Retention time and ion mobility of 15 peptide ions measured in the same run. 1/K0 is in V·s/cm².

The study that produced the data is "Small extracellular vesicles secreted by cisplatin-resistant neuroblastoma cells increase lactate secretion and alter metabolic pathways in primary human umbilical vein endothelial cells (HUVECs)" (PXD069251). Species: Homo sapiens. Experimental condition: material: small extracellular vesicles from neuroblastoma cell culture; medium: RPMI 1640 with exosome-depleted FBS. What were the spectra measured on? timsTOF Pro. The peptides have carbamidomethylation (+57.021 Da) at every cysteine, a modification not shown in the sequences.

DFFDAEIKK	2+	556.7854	27.2	0.862
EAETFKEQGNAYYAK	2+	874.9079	15.6	1.074
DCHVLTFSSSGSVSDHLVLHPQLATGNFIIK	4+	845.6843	43.8	1.060
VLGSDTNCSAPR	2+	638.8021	17.1	0.945
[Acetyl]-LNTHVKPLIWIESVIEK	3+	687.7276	52.9	0.871
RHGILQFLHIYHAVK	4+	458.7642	28.4	0.769
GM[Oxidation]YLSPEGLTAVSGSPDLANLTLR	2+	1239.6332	48.8	1.291
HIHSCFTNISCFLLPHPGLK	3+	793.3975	38.1	1.010
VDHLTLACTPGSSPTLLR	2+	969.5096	32.4	1.146
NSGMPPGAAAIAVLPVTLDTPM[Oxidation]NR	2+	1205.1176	48.8	1.285
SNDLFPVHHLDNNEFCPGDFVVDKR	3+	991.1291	37.7	1.018
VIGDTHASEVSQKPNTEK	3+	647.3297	10.2	0.915
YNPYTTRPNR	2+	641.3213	10.6	0.936
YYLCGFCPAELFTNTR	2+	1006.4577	51.3	1.172
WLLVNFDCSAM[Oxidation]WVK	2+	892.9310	52.1	1.101